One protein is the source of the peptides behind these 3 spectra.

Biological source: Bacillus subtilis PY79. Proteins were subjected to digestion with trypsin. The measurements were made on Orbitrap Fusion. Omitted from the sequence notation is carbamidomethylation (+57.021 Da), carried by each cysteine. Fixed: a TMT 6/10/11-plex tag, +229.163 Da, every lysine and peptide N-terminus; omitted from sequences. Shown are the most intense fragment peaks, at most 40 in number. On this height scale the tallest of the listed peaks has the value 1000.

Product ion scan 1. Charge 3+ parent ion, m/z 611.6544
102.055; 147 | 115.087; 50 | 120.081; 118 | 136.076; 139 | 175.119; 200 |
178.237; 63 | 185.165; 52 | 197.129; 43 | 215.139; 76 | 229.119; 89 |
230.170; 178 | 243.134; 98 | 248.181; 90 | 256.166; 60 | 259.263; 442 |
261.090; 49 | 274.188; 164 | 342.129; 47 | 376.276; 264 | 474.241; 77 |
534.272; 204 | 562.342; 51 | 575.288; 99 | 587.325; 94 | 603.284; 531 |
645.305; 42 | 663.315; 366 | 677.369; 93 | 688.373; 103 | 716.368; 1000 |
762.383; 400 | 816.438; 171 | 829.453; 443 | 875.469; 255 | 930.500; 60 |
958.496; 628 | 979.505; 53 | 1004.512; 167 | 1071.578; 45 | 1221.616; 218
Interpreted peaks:
- 175.119: y1
- 274.188: y2
- 534.272: y4
- 663.315: y5
- 762.383: y6
- 875.469: y7
- 1004.512: y8
- 474.241: b2
- 603.284: b3
- 716.368: b4
- 829.453: b5
- 958.496: b6
- 1071.578: b7
- 645.305: y5-H2O
- 575.288: a3
- 688.373: a4
- 930.500: a6
- 215.139: int. EL-CO
- 229.119: int. VE
- 243.134: int. EL
- 261.090: int. EM
- 102.055: Imm-E
- 230.170: whole tag
Peptide call: DEELLELVEMEVR 0.99

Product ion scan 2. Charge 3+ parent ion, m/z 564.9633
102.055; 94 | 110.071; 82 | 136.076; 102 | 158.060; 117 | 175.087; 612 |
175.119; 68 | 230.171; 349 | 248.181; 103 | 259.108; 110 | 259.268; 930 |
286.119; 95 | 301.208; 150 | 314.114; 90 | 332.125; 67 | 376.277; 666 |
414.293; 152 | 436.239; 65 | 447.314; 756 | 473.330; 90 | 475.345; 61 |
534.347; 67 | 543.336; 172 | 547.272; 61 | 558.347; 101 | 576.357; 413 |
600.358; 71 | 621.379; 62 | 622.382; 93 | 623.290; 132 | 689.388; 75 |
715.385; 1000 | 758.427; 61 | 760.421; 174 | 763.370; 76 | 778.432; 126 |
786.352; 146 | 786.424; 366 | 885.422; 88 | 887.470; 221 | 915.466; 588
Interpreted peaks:
- 376.277: y1
- 447.314: y2
- 576.357: y3
- 778.432: y4
- 547.272: y7++
- 301.208: b1
- 414.293: b2
- 543.336: b3
- 600.358: b4
- 715.385: b5
- 786.424: b6
- 915.466: b7
- 558.347: y3-H2O
- 760.421: y4-H2O
- 758.427: a6
- 887.470: a7
- 314.114: int. EW[+15.9949]-H2O
- 332.125: int. EW[+15.9949]
- 102.055: Imm-E
- 230.171: whole tag
Peptide call: ALEGDAEW[+15.9949]EAK 0.90

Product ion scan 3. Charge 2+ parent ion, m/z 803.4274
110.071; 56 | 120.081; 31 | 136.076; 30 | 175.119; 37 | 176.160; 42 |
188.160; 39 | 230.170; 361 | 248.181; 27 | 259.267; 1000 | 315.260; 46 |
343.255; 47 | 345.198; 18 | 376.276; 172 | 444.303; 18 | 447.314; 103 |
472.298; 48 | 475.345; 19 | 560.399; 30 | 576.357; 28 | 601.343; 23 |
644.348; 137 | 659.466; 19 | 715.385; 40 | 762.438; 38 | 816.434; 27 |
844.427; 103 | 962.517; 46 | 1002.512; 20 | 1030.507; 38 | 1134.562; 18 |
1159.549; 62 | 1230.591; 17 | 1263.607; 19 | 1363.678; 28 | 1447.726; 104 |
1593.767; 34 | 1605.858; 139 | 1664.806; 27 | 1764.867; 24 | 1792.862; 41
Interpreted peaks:
- 376.276: y1
- 447.314: y2
- 576.357: y3
- 762.438: y4
- 962.517: y6
- 1134.562: y8
- 1263.607: y9
- 343.255: b1
- 472.298: b2
- 644.348: b4
- 715.385: b5
- 844.427: b6
- 1030.507: b7
- 1159.549: b8
- 1230.591: b9
- 315.260: a1
- 444.303: a2
- 816.434: a6
- 1002.512: a7
- 1605.858: p
- 230.170: whole tag
Peptide call: LEGDAEWEAK 0.99

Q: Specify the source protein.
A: Elongation factor Tu (tuf, P33166).

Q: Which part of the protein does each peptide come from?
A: DEELLELVEMEVR (144-156), ALEGDAEWEAK (179-189), LEGDAEWEAK (180-189).

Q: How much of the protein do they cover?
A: Coverage 6% (24/396 residues).